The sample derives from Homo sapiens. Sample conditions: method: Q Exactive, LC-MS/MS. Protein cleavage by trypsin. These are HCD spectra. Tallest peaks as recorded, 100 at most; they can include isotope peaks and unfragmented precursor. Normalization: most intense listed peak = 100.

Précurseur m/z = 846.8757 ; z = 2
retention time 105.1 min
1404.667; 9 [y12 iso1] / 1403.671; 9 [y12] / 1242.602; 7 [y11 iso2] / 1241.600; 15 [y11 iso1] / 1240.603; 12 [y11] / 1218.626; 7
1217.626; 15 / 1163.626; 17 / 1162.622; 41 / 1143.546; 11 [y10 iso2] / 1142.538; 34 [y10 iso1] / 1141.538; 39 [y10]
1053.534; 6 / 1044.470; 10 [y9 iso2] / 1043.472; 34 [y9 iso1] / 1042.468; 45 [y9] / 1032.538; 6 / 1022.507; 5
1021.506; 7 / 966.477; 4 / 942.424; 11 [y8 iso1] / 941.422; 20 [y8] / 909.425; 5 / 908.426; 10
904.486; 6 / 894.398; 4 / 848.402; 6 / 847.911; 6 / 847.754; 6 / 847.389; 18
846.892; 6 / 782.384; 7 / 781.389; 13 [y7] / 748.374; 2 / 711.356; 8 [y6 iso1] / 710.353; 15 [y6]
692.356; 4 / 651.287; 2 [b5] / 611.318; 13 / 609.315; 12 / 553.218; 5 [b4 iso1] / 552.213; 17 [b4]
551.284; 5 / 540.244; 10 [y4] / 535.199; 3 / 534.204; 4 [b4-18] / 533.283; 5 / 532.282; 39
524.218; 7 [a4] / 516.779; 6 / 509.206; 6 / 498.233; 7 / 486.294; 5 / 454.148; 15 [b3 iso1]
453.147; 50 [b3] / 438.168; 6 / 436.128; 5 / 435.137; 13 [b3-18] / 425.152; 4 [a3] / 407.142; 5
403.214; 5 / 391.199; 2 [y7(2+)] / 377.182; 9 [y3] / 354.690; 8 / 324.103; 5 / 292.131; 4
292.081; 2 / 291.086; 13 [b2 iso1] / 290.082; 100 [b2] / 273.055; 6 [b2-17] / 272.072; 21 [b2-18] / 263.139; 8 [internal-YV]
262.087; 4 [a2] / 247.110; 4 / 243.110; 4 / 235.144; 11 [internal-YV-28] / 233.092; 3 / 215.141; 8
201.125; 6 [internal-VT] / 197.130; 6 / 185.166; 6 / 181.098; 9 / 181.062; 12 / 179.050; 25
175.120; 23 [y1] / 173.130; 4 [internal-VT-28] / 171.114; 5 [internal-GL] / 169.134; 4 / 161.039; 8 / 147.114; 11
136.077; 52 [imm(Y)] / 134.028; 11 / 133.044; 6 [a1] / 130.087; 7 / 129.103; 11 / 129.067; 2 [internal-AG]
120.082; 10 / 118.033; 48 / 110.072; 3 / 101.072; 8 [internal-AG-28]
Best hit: C(cam)Q(deam)YVVTC(cam)AGLYSDR
Confidence in the match: 0.99
Other contenders: -
PTMs: carbamidomethylation on C1, deamidation on Q2 and carbamidomethylation on C7
Chemical formula: C71H109N19O25S2
Calculated monoisotopic mass: 1691.7283 Da
Precursor error: +5.0 ppm
Intensity explained: 57%
Taxon: Homo sapiens
Neutral mass: 1691.737 Da
Residues the ladder does not order: C1-Q2, G9-L10, S12-D13